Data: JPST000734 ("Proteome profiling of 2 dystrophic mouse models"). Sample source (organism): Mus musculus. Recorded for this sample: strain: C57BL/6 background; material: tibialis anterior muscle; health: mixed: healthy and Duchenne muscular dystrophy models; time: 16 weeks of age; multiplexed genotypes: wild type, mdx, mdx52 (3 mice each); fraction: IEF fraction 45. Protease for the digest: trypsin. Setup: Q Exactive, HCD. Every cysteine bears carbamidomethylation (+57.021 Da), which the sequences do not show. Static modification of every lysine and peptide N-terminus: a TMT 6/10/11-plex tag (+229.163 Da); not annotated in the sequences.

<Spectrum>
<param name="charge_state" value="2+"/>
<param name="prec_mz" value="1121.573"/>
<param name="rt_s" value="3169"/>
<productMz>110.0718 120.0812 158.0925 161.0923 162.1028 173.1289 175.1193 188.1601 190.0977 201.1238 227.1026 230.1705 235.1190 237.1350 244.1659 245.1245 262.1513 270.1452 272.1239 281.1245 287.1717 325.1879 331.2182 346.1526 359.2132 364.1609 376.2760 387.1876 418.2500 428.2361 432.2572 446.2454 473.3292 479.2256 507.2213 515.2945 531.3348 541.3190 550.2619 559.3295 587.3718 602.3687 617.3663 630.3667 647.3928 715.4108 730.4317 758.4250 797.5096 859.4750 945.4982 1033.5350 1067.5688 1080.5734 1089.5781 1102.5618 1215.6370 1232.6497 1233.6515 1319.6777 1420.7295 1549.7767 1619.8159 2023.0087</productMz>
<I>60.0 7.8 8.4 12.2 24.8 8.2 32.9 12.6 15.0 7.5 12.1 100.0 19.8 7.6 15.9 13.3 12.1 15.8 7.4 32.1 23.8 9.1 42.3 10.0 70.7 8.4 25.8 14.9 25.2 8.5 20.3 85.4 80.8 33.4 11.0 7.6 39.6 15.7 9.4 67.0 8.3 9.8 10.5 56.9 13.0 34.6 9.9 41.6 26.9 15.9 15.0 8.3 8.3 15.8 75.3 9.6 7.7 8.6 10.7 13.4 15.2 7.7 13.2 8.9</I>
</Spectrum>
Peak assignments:
175.1193	y(1) +R
262.1513	y(2) +S
432.2572	y(4) +GI
359.2132	b(1) +E
446.2454	b(2) +S
559.3295	b(3) +L
630.3667	b(4) +A
758.4250	b(5) +Q
859.4750	b(6) +T
1033.5350	b(8) +SS
1233.6515	b(10) +SI
158.0925	y(1)-NH3
245.1245	y(2)-NH3
515.2945	y(5)-CH4SO
715.4108	y(7)-CH4SO
945.4982	y(9)-CH4SO
1232.6497	y(12)-CH4SO
1319.6777	y(13)-CH4SO
1420.7295	y(14)-CH4SO
1619.8159	y(16)-CH4SO
428.2361	b(2)-H2O
541.3190	b(3)-H2O
1102.5618	b(9)-H2O
1215.6370	b(10)-H2O
331.2182	a(1)
418.2500	a(2)
531.3348	a(3)
602.3687	a(4)
730.4317	a(5)
1089.5781	precursor-CH4SO++
173.1289	int SL-CO
201.1238	int SL
230.1705	tag ion
First choice: ESLAQTSSSITESLM(ox)GISR (confidence 0.99)
PTMs: oxidation on M15
Molecular formula: C89[13C]4H161N24[15N]O36S
Theoretical neutral mass: 2241.1361 Da
Share of listed intensity explained: 62%
Organism: Mus musculus
Precursor neutral mass: 2241.131 Da